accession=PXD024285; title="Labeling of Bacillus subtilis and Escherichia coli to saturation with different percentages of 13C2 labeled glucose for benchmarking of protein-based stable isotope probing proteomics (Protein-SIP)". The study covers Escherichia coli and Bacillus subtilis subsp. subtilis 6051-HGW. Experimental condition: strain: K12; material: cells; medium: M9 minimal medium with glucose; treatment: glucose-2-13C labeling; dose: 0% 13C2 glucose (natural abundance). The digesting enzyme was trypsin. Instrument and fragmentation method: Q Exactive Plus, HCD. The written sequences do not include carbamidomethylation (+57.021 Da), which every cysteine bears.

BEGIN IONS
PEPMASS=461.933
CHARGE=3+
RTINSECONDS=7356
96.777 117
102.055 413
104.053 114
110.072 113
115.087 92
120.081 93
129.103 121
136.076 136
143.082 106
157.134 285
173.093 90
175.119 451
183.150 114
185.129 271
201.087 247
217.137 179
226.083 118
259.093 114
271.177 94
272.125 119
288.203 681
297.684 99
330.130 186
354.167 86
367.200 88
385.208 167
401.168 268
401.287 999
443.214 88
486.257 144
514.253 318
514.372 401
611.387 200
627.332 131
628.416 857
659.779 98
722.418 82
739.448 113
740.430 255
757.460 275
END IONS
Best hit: IAAEEIENLLLR [high]
Elemental formula: C61H106N16O20; Intensity explained: 84%; Backbone bonds with an ion: 9 of 11; Organism: Escherichia coli; Precursor neutral mass: 1382.777 Da; Residues whose order the peaks leave open: I1-A2, A3-E4
Peak labels: y(3) (401.287) | y(5) (628.416) | y(2) (288.203) | y(1) (175.119) | immonium E (102.055) | y(4) (514.372) | b(5) (514.253) | a(2) (157.134) | y(6) (757.460) | b(2) (185.129) | AAEE internal (401.168) | y(6)-17 (740.430) | AE internal (201.087) | y(5)-17 (611.387) | AEE internal (330.130) | b(4) (385.208) | a(5) (486.257) | b(6) (627.332) | AAE internal (272.125) | EE internal (259.093) | y(6)-18 (739.448) | AA internal (143.082) | y(2)-17 (271.177) | AA-28 internal (115.087) | AE-28 internal (173.093) | b(4)-18 (367.200) | AEEI internal (443.214)